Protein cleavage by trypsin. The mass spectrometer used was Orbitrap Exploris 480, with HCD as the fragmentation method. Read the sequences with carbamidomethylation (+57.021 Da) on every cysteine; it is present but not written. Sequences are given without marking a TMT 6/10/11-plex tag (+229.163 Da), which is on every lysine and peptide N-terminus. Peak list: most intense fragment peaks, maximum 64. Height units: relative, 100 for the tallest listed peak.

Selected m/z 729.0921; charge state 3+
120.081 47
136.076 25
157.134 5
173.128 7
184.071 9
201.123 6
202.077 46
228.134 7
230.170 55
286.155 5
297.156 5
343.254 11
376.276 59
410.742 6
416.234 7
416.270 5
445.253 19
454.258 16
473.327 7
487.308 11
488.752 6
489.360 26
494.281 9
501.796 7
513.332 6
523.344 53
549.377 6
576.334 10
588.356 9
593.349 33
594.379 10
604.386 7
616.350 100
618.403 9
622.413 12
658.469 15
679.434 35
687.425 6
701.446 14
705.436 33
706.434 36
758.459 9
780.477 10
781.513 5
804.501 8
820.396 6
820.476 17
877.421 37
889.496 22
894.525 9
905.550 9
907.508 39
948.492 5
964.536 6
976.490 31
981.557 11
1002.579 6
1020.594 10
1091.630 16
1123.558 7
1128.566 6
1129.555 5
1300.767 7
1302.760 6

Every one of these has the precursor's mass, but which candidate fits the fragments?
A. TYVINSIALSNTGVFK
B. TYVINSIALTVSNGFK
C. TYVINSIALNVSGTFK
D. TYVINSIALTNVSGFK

A = TYVINSIALSNTGVFK. Matching the b and y ions to the spectrum gives 14 for A, 10 for B, 10 for C and 10 for D.

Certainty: 99%
Marked peaks: 120.08 imm. F, 136.08 imm. Y, 173.13 internal-SI-CO, 201.12 internal-SI, 228.13 internal-IN, 230.17 tag ion, 376.28 y1, 494.28 b2, 523.34 y2, 593.35 b3, 622.41 y3, 679.43 y4, 706.43 b4, 780.48 y5, 820.48 b5, 889.50 b6-H2O, 894.53 y6, 907.51 b6, 964.54 y7-NH3, 981.56 y7, 1002.58 b7-H2O, 1020.59 b7, 1091.63 b8